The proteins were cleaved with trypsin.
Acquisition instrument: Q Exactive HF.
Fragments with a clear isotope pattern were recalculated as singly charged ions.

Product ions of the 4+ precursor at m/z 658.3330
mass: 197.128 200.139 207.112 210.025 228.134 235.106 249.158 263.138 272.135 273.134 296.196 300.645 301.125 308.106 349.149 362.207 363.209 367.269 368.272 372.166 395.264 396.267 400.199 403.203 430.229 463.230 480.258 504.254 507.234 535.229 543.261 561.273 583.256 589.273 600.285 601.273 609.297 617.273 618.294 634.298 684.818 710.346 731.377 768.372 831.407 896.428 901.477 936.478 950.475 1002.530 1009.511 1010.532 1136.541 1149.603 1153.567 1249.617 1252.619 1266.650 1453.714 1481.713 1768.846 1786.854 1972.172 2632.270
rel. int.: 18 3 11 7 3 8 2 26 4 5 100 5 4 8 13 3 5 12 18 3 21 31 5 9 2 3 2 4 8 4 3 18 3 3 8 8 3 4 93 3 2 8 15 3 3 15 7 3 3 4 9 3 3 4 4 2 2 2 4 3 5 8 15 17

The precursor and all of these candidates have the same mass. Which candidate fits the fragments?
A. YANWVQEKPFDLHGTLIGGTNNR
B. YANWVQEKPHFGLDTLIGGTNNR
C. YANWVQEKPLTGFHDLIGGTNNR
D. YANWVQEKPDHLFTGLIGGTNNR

D, that is, YANWVQEKPDHLFTGLIGGTNNR. Matches (b and y ions) = 12 for A, 11 for B, 12 for C and 16 for D.

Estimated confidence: 99%
Marked peaks: 403.20 = y3, 504.25 = y4, 561.27 = y5, 618.29 = y6, 731.38 = y7, 901.48 = y9, 1002.53 = y10, 1149.60 = y11, 235.11 = b2, 349.15 = b3, 535.23 = b4, 634.30 = b5, 684.82 = b11(2+), 1481.71 = b12, 1786.85 = b15, 950.48 = b16(2+), 272.14 = y2-NH3, 543.26 = y5-H2O, 600.29 = y6-H2O, 601.27 = y6-NH3, 300.65 = y6-H2O(2+), 617.27 = b5-NH3, 1768.85 = b15-H2O, 207.11 = a2, 507.23 = a4, 1453.71 = a12, 228.13 = IGG internal, 362.21 = LFT internal, 372.17 = ANW internal, 400.20 = NWV internal, 463.23 = PDHL internal